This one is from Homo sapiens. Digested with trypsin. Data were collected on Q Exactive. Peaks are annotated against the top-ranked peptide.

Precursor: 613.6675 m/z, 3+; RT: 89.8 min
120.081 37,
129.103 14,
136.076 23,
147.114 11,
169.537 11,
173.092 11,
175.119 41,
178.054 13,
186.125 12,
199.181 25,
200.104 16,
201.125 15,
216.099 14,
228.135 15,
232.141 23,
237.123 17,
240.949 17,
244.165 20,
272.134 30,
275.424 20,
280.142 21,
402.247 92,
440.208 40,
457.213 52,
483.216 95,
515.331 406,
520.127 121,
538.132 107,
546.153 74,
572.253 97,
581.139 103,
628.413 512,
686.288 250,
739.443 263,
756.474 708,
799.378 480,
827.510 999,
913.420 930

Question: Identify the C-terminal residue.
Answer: Arginine, i.e. R.

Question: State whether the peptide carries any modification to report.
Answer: The answer is no.

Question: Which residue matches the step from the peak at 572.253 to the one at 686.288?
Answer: They sit 114.035 apart, and that matches asparagine (N) (residue mass 114.043).

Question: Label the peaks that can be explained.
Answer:
y1 +R	175.119
y3 +LN	402.247
y4 +L	515.331
y5 +L	628.413
y6 +Q	756.474
y7 +A	827.510
b3 +AAH	280.142
b5 +YE	572.253
b6 +N	686.288
b7 +L	799.378
b8 +N	913.420
b8++	457.213
y2-NH3	272.134
y6-NH3	739.443
internal-AQ	200.104
internal-NL	228.135
immonium Y	136.076

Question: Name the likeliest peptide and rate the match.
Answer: AAHYENLNVAQLLLNR, confident, 99%